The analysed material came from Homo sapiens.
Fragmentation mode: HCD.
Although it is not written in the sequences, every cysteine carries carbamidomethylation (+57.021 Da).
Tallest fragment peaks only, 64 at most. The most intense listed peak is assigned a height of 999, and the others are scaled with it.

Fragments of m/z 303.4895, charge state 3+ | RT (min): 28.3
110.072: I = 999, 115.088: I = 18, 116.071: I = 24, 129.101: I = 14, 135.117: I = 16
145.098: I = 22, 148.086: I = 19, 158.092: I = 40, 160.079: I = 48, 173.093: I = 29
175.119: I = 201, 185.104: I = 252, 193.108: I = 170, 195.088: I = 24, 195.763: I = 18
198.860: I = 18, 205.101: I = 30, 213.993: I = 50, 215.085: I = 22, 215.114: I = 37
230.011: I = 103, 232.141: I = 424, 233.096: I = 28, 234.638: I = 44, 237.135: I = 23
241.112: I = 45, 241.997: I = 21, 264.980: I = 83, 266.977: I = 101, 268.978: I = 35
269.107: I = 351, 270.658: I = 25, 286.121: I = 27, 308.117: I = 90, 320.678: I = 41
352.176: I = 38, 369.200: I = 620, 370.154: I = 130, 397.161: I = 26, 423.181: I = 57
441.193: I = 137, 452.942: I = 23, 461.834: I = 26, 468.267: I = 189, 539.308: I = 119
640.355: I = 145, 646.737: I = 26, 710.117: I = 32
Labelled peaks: 175.119 (y1), 232.141 (y2), 369.200 (y3), 185.104 (y3^2), 468.267 (y4), 234.638 (y4^2), 539.308 (y5), 640.355 (y6), 320.678 (y6^2), 269.107 (b2), 370.154 (b3), 441.193 (b4), 158.092 (y1-NH3), 215.114 (y2-NH3), 352.176 (y3-NH3), 423.181 (b4-H2O), 241.112 (a2), 145.098 (internal TA-CO), 173.093 (internal TA), 195.088 (internal HG), 205.101 (internal MT-CO), 215.085 (internal MT-H2O), 233.096 (internal MT), 237.135 (internal VH), 110.072 (immonium H)
Proposed sequence: HMTAVHGR - 99%
Chemical formula: C37H61N15O10S
Mass error: +2.2 ppm
Backbone bonds with an ion: 6 of 7
Source protein: Serine/threonine-protein phosphatase 6 regulatory ankyrin repeat subunit B (ANKRD44, Q8N8A2)
Residues: 311-318
Species: Homo sapiens
Stretches of unproven order: H1-M2